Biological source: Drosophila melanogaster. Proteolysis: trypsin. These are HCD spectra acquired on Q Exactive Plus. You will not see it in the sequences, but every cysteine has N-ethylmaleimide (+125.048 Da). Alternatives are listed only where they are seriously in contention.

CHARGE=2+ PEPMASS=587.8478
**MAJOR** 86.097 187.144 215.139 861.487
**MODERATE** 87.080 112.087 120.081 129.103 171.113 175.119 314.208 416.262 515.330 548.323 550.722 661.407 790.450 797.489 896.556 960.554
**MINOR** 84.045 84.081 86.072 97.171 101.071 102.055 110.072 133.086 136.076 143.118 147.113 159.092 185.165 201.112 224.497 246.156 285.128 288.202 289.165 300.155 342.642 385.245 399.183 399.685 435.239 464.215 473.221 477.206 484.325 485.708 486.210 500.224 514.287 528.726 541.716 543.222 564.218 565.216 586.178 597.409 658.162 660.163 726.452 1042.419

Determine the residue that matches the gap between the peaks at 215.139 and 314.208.
Spacing 99.069 -> valine (V), residue mass 99.068.

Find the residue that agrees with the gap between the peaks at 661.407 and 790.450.
Spacing 129.043 -> glutamate (E), residue mass 129.043.

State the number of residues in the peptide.
A total of 10 residues.

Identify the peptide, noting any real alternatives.
* TLVAEILM[+15.9949]LR (almost certain, 99%)

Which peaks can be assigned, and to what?
84.045 (Imm-E-H2O), 86.097 (Imm-L/I), 102.055 (Imm-E), 112.087 (Imm-R-NH3), 143.118 (VA-CO internal), 171.113 (VA internal), 175.119 (y1), 187.144 (a2), 215.139 (b2), 288.202 (y2), 300.155 (VAE internal), 314.208 (b3), 385.245 (b4), 435.239 (y3), 484.325 (y4-CH4SO), 514.287 (b5), 548.323 (y4), 597.409 (y5-CH4SO), 661.407 (y5), 726.452 (y6-CH4SO), 790.450 (y6), 797.489 (y7-CH4SO), 861.487 (y7), 896.556 (y8-CH4SO), 960.554 (y8)

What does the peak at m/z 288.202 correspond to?
The ion y2 accounts for m/z 288.202: the last 2 residues (LR), charge 1+.

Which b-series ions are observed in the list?
b2, b3, b4 and b5.

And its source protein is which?
Helicase POLQ-like (mus301, Q9VSE2), residues 294 to 303.